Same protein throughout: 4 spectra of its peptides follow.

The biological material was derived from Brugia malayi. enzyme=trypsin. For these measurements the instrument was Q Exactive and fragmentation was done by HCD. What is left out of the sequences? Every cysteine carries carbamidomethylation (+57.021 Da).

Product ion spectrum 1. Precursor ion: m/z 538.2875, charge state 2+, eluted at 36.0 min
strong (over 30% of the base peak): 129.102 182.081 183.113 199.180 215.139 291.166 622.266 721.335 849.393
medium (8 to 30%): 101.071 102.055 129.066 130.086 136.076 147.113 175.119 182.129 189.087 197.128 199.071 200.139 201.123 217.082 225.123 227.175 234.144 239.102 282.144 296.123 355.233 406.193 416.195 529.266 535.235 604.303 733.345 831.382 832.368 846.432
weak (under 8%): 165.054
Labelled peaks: y1 +K (147.113), y2 +S (234.144), y3 +G (291.166), y4 +D (406.193), y5 +E (535.235), y6 +S (622.266), y7 +V (721.335), y8 +Q (849.393), b2 +LI (227.175), b3 +Q (355.233), y1-H2O (129.102), y1-NH3 (130.086), y8-H2O (831.382), y8-NH3 (832.368), y8-H2O++ (416.195), a2 (199.180), internal SE-CO (189.087), internal SE-H2O (199.071), internal SE (217.082), Imm-Q (101.071), Imm-E (102.055)
Putative peptide: LIQVSEDGSK
Conf.: 0.99
Could also be: none in contention

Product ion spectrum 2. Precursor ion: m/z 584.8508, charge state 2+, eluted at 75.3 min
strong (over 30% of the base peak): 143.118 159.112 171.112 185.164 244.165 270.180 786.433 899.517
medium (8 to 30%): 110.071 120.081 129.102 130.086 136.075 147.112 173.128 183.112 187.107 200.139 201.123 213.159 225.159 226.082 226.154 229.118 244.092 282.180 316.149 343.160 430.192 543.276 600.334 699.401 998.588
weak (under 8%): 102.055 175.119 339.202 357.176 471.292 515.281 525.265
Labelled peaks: y1 +K (147.112), y2 +P (244.165), y4 +NI (471.292), y5 +E (600.334), y6 +V (699.401), y7 +S (786.433), y8 +L (899.517), y9 +V (998.588), b2 +GL (171.112), b3 +V (270.180), y1-H2O (129.102), y1-NH3 (130.086), y2-H2O (226.154), a2 (143.118), internal SV-CO (159.112), internal LS-CO (173.128), internal LS-H2O (183.112), internal LV-CO (185.164), internal SV (187.107), internal LS (201.123), internal LV (213.159), internal EN-H2O (226.082), internal VE (229.118), internal EN (244.092), internal SVE (316.149), internal VEN (343.160), internal ENI (357.176), internal SVEN (430.192), Imm-E (102.055)
Putative peptide: GLVLSVENIPK
Conf.: 0.99
Could also be: none in contention

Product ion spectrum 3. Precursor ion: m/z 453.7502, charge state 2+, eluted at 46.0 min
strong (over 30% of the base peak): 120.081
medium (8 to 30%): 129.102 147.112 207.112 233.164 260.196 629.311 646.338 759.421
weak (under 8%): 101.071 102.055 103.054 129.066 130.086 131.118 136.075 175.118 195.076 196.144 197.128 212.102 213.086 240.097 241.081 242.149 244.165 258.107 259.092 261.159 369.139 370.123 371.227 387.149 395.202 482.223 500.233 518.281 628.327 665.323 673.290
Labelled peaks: y1 +K (147.112), y2 +I (260.196), y4 +EE (518.281), y5 +Q (646.338), y6 +L (759.421), b2 +FL (261.159), y1-H2O (129.102), y1-NH3 (130.086), y3-H2O (371.227), y5-H2O (628.327), y5-NH3 (629.311), a2 (233.164), internal QE-H2O (240.097), internal EE-H2O (241.081), internal LQ (242.149), internal QE (258.107), internal EE (259.092), internal QEE-H2O (369.139), internal QEE (387.149), internal LQEE (500.233), Imm-Q (101.071), Imm-E (102.055), Imm-F (120.081)
Putative peptide: FLQEEIK
Conf.: 0.99
Could also be: none in contention

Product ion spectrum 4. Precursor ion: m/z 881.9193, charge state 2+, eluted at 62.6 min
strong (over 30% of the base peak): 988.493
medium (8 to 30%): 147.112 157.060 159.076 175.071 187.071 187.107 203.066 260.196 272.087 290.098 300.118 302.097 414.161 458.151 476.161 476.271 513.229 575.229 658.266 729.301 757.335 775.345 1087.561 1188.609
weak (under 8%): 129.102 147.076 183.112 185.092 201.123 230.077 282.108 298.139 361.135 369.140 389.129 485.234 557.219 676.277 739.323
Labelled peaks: y1 +K (147.112), y2 +L (260.196), y4 +TD (476.271), y9 (988.493), y10 +V (1087.561), y11 +T (1188.609), b2 +SS (175.071), b3 +D (290.098), b4 +A (361.135), b5 +D (476.161), b6 +V (575.229), b7 +T (676.277), b8 +V (775.345), y1-H2O (129.102), b2-H2O (157.060), b3-H2O (272.087), b5-H2O (458.151), b6-H2O (557.219), b7-H2O (658.266), b8-H2O (757.335), a2 (147.076), internal DA-CO (159.076), internal VT-H2O (183.112), internal PS (185.092), internal DA (187.071), internal VT (201.123), internal SD (203.066), internal DN (230.077), internal PSD-H2O (282.108), internal PSD (300.118), internal DAD (302.097), internal SDAD (389.129), internal PSDN (414.161), internal PSDNV (513.229)
Putative peptide: SSDADVTVPSDNVTDLK
Conf.: 0.99
Could also be: none in contention

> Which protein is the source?
Bm2762, isoform a (bma-ssb-1, A0A0K0J7C2).

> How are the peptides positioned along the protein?
SSDADVTVPSDNVTDLK (34-50), FLQEEIK (84-90), LIQVSEDGSK (126-135), GLVLSVENIPK (279-289).

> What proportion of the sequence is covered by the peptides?
45 of 445 residues covered (10%).